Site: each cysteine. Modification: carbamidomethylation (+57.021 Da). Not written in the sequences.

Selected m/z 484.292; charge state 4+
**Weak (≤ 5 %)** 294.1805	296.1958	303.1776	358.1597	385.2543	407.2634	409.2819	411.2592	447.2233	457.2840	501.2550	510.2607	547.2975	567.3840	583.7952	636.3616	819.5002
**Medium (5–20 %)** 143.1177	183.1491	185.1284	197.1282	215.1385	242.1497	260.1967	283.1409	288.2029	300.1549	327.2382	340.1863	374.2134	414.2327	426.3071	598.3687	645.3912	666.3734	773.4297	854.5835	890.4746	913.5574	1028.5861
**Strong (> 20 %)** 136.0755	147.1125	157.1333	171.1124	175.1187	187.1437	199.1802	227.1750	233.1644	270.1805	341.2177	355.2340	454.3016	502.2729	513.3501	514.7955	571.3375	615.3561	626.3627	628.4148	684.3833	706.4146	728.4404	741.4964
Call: AIGLVIPELN(deam)GKLIGAAQR [99%]
Chemical formula: C87H152N24O25 | Calculated monoisotopic mass: 1933.1360 Da | Cleavages seen: 14 of 18 | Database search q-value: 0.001 | Measured neutral mass: 1933.139 Da
Assignments: 175.1187 is y1 | 303.1776 is y2 | 374.2134 is y3 | 502.2729 is y5 | 615.3561 is y6 | 728.4404 is y7 | 913.5574 is y9 | 457.2840 is y9++ | 1028.5861 is y10 | 514.7955 is y10++ | 571.3375 is y11++ | 684.3833 is y13++ | 185.1284 is b2 | 242.1497 is b3 | 355.2340 is b4 | 454.3016 is b5 | 567.3840 is b6 | 157.1333 is a2 | 327.2382 is a4 | 426.3071 is a5 | 270.1805 is GLV internal | 340.1863 is IPE internal | 358.1597 is ELN(deam) internal | 414.2327 is LN(deam)GK internal

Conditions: The digestion used trypsin. MS used: Q Exactive HF.